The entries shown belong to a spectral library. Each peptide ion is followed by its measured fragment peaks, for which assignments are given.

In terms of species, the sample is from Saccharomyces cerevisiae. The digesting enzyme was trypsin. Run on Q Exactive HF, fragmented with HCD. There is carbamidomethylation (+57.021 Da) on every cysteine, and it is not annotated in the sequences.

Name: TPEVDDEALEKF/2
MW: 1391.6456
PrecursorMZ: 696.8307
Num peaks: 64
101.071 8
102.055 17 imm(E)
110.072 11
120.081 21 imm(F)
129.102 100
130.065 6
130.087 8
132.081 9
136.076 17
147.113 10
155.082 4
159.092 9
171.113 24 a2
175.119 6
183.113 6
185.129 4
187.088 4
197.130 4
199.108 35 b2
199.180 7
201.124 9
216.114 9
219.113 4
220.220 16
220.248 18
227.102 29
240.134 33
244.108 10
249.160 5
258.145 7
277.156 6 y2-NH3
294.181 30 y2
302.407 4
310.140 7 b3-H2O
316.114 5 internal DEA
326.171 13 internal PEV
328.151 22 b3
360.104 6 internal DDE
405.214 6 y3-H2O
413.129 4
423.226 6 y3
431.138 14 internal DDEA
441.199 9 internal PEVD
536.304 5 y4
544.223 6
556.226 6 internal PEVDD
559.774 5
603.317 8
607.339 4 y5
643.289 4
646.302 7 y11++
657.269 6 b6
673.267 5
736.389 4 y6
756.303 7
786.314 5 b7
799.412 4
839.348 5 b8-H2O
857.355 6 b8
964.533 5
966.437 10 y8
985.485 4
1065.505 10 y9
1194.546 6 y10
Est. probability: 99%

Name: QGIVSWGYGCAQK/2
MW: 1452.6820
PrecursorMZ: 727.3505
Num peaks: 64
101.071 18 a1
110.071 20
120.081 22
129.066 9
129.102 28 y1-H2O
130.065 19
130.086 12 y1-NH3
132.081 9
136.075 12 imm(Y)
141.065 8
147.112 23 y1
158.092 16 a2
159.091 57 imm(W)
168.077 44 b2-H2O
169.061 15 b2-NH3
169.097 10 internal VS-H2O
170.059 7
171.112 6 internal GI
172.071 6
185.164 8
186.087 82 b2
187.087 9
187.107 10 internal VS
198.087 8
199.180 9
202.082 8
213.091 37
216.100 8
218.059 7 internal GC
236.139 7
240.134 7
244.165 6
246.123 9 internal SW-CO
254.149 22
257.160 9 y2-H2O
258.144 22 y2-NH3
271.176 14 a3
274.118 11 internal SW
275.171 12 y2
281.160 26 b3-H2O
282.144 44 b3-NH3
289.095 9 internal GCA
299.171 100 b3
331.139 7 internal SWG
346.207 21 y3
352.236 6
353.216 16
377.203 7
380.230 13 b4-H2O
381.212 10 b4-NH3
449.250 7
450.234 10
468.244 7 b5-NH3
506.238 16 y4
509.180 10
514.259 8
563.262 43 y5
708.700 7
718.338 9 parent-H2O++
766.318 6 y7-NH3
783.344 97 y7
969.424 36 y8
1056.455 69 y9
1155.521 32 y10
Est. probability: 99%

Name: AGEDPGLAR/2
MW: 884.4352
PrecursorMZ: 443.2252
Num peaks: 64
70.066 14 imm(P)
72.081 6
81.019 2
84.045 7 imm(E-H2O)
84.081 3
86.097 5 imm(L/I)
101.071 12 a2
102.055 30 imm(E)
104.053 2
110.072 2
112.087 2 imm(R-NH3)
129.066 26 b2
129.103 4
130.050 2
130.087 2
136.076 24
141.066 4
147.113 4
155.082 6 internal PG
157.108 1 y1-H2O
158.093 2 y1-NH3
159.076 6 internal GE-CO
170.046 1
175.119 14 y1
185.092 2 internal DP-CO
187.072 16 internal GE
199.071 3
213.087 1 internal DP
218.150 1
219.668 12
227.067 7 internal ED-H2O
229.130 2 y2-NH3
230.113 4 a3
235.144 9
239.094 3
240.171 1
245.077 9 internal ED
246.156 6 y2
257.161 19 y5++
258.109 7 b3
265.994 1
268.164 5 internal PGL
270.108 1 internal DPG
275.172 1
284.088 3 internal GED-H2O
297.156 2
302.098 10 internal GED
339.203 3 internal PGLA
355.124 1 b4-H2O
356.229 2
359.241 3 y3
362.203 4
373.137 3 b4
414.839 1
416.262 16 y4
453.279 2
495.303 2
496.287 5 y5-NH3
513.315 100 y5
622.287 4 b7-H2O
628.338 5 y6
721.360 1
757.386 2 y7
814.408 3 y8
Est. probability: 99%